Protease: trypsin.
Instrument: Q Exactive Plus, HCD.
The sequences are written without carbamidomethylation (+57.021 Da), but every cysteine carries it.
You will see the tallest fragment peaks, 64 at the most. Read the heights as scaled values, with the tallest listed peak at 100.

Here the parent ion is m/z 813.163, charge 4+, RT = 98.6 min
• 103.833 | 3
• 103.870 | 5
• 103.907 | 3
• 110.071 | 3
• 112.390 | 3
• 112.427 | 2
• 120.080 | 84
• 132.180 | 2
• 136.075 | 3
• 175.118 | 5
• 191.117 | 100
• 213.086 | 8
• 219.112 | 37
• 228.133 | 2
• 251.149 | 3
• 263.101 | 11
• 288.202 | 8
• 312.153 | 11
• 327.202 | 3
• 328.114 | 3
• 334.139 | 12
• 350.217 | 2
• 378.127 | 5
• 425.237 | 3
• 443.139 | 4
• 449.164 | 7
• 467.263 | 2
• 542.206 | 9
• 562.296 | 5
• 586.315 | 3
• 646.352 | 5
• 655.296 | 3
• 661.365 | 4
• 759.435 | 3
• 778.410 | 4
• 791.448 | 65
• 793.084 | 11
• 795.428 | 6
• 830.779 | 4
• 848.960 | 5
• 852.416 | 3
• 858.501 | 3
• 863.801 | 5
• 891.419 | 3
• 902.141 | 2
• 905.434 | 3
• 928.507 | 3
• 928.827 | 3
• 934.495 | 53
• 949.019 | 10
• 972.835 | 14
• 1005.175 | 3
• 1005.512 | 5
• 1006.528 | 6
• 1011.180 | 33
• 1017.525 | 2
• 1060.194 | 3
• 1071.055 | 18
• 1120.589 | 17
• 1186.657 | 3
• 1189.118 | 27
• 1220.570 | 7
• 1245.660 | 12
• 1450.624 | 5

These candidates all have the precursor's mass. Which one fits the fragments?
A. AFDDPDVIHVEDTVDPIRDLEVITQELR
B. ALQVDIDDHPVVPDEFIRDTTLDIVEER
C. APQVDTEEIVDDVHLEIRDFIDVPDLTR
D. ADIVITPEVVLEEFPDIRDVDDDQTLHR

Answer: A

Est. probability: 0.99
Peaks accounted for:
mz,ion
110.071,imm. H
120.080,imm. F
175.118,y1
191.117,a2
213.086,int DP
219.112,b2
251.149,int IH
263.101,int FD
288.202,y2
312.153,int PDV
328.114,int DDP
334.139,b3
350.217,int VIH
378.127,int FDD
425.237,int PDVI
443.139,int DDPD
449.164,b4
562.296,int PDVIH
646.352,y5
661.365,int PDVIHV
759.435,y6
791.448,y13++
793.084,y20+++
830.779,y21+++
848.960,y14++
858.501,y7
863.801,y22+++
902.141,y23+++
934.495,y24+++
949.019,y16++
972.835,y25+++
1006.528,y17++
1011.180,y26+++
1060.194,y27+++
1071.055,y18++
1120.589,y19++
1189.118,y20++
1220.570,b11-H2O
1245.660,y21++